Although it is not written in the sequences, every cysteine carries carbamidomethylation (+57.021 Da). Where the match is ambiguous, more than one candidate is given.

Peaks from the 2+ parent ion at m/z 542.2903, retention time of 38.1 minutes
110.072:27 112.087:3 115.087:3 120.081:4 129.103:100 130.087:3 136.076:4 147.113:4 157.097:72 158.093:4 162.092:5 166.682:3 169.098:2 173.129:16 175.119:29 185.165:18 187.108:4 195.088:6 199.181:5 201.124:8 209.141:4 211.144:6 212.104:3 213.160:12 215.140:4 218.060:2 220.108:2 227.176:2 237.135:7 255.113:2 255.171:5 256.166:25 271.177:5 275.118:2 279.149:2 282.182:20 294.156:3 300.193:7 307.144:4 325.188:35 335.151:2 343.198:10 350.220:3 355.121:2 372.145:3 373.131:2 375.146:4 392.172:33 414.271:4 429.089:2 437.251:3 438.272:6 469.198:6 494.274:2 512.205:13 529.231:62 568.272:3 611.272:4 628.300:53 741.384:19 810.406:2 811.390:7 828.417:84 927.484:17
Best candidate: (carb)-LVSIVHGCR [very high]
Molecular formula: C45H78N16O13S | Monoisotopic mass: 1082.5655 Da | Protein match: Extended synaptotagmin-1 (ESYT1, Q9BSJ8) | Position in protein: 988-996 | Species: Homo sapiens | Order not shown by the fragments: none
Assigned peaks: y1 +R = 175.119, y2 +C = 335.151, y3 +G = 392.172, y4 +H = 529.231, y5 +V = 628.300, y6 +I = 741.384, y7 +S = 828.417, y8 +V = 927.484, b1 +(carb)-L = 157.097, b2 +V = 256.166, b3 +S = 343.198, y1-17 = 158.093, y3-17 = 375.146, y4-17 = 512.205, y5-17 = 611.272, y7-18 = 810.406, y7-17 = 811.390, b3-18 = 325.188, b4-18 = 438.272, a1 = 129.103, internal-VS-18 = 169.098, internal-SI-28 = 173.129, internal-IV-28 = 185.165, internal-VS = 187.108, internal-HG = 195.088, internal-SI = 201.124, internal-VH-28 = 209.141, internal-IV = 213.160, internal-GC = 218.060, internal-VH = 237.135, internal-VSI-18 = 282.182, internal-VHG = 294.156, internal-VSI = 300.193, internal-IVH = 350.220, internal-HGC = 355.121, internal-SIVH = 437.251, imm. H = 110.072, imm. R-17 = 112.087

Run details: Sample origin: Homo sapiens. The peptides come from proteins digested with trypsin. Frag. method: HCD.